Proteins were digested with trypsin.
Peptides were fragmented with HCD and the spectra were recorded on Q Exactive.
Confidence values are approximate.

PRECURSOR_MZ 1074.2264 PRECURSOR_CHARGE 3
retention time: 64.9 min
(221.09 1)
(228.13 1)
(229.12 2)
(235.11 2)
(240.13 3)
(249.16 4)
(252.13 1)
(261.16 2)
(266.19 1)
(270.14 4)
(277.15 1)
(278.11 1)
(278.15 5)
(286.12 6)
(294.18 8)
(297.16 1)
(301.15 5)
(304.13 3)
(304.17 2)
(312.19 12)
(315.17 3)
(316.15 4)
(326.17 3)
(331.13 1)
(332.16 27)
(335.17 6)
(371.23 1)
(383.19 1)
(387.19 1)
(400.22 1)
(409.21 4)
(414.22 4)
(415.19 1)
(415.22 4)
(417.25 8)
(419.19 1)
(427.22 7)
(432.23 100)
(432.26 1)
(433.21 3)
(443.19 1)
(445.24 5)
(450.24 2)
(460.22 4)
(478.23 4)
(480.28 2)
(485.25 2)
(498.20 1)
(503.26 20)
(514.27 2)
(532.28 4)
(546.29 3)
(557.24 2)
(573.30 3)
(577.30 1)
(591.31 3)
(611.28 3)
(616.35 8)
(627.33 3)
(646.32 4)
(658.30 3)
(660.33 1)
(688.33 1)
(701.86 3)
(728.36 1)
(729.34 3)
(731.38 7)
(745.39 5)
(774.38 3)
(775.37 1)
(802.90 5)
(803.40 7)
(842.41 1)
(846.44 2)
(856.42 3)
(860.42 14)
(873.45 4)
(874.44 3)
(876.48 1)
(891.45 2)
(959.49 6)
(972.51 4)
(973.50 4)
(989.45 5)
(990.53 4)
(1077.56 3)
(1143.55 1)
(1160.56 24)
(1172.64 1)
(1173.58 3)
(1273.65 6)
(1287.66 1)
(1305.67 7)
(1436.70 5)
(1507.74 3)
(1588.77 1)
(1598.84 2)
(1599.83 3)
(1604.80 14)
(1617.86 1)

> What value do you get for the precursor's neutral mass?
The calculation (m/z − 1.00728) × 3 returns 3219.657 Da.

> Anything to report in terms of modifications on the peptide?
Modifications to report: none.

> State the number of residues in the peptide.
Number of residues: 31.

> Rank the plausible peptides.
GYGSLLNSVVSIDPLTPAYISNVEDLAPGMK
Posterior probability: 0.99
Alternative assignments: none close

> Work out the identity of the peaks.
  432.23 y4
  332.16 PAY internal
  1160.56 y11
  503.26 y5
  1604.80 y15
  860.42 y8
  312.19 PLT internal
  294.18 PLT-H2O internal
  616.35 y6
  1305.67 b13
  803.40 y15++ 13C
  731.38 y7
  427.22 DPLT internal
  286.12 PGM internal
  1273.65 y12
  335.17 y3
  959.49 y9
  445.24 PAYI internal
  1436.70 y13
  301.15 NSV internal
  802.90 y15++
  278.15 y2
  532.28 PAYIS internal
  270.14 TPA internal
  316.15 SID internal
  972.51 b10-H2O
  460.22 b5-H2O
  973.50 b10-NH3
  646.32 PAYISN internal
  249.16 YI-CO internal
  415.22 VSID internal
  478.23 b5
  990.53 b10
  414.22 y4-H2O
  873.45 b9-H2O
  433.21 TPAY internal
  573.30 b6-H2O
  315.17 LNS internal
  1077.56 b11
  1507.74 y14
  1599.83 b16-NH3
  874.44 b9-NH3
  591.31 b6
  326.17 IDP internal
  774.38 b8-H2O
  450.24 a5
  891.45 b9
  229.12 ID internal
  1598.84 b16-H2O
  235.11 AY internal
  480.28 PLTPA internal
  775.37 b8-NH3
  228.13 LN internal
  1172.64 b12-H2O
  297.16 LNS-H2O internal
  400.22 NSVV internal
  252.13 y5++
  1287.66 b13-H2O
  278.11 b3
  221.09 b2
  688.33 b7-NH3
  277.15 YI internal
  842.41 y8-H2O
  371.23 GSLL internal

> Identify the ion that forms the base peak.
The peak at m/z 432.23 belongs to y4, i.e. the last 4 residues (PGMK), charge 1+.

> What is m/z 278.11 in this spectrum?
mz=278.11; ion=b3; description=the first 3 residues (GYG), charge 1+